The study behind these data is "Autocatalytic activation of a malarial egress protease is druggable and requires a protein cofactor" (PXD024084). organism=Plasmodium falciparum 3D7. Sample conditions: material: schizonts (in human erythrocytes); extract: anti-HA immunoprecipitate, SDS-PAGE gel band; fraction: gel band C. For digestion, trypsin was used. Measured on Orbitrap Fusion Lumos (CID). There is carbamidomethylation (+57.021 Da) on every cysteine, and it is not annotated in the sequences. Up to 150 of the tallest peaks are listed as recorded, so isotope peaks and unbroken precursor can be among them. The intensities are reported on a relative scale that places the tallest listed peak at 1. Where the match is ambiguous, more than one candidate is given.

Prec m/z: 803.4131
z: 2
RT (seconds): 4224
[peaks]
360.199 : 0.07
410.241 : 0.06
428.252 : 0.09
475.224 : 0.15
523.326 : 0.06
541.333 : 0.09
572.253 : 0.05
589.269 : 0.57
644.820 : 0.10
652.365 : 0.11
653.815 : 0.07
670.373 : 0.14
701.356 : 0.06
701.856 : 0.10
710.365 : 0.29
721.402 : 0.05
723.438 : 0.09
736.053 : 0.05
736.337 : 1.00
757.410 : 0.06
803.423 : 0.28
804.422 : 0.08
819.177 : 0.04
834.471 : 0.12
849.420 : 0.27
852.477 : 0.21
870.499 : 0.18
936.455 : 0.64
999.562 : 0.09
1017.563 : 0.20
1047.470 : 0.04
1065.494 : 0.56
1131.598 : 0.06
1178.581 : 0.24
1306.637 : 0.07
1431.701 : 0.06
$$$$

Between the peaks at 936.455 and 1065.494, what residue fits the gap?
Gap: 129.039 | Match: glutamate (E) | Residue mass: 129.043

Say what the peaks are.
- y3+, 360.199
- b4-H2O+, 410.241
- b4+, 428.252
- y4+, 475.224
- b5-H2O+, 523.326
- b5+, 541.333
- y5+, 589.269
- y11-H2O++, 644.820
- b6-H2O+, 652.365
- y11++, 653.815
- b6+, 670.373
- y12-H2O++, 701.356
- y12-NH3++, 701.856
- y12++, 710.365
- y6+, 736.337
- b7+, 757.410
- y7+, 849.420
- b8-H2O+, 852.477
- b8+, 870.499
- y8+, 936.455
- b9+, 1017.563
- y9+, 1065.494
- b10+, 1131.598
- y10+, 1178.581
- y11+, 1306.637
- b13+, 1431.701

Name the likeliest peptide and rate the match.
SVIQLESLFNDNAR - confident

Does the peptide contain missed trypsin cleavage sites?
None.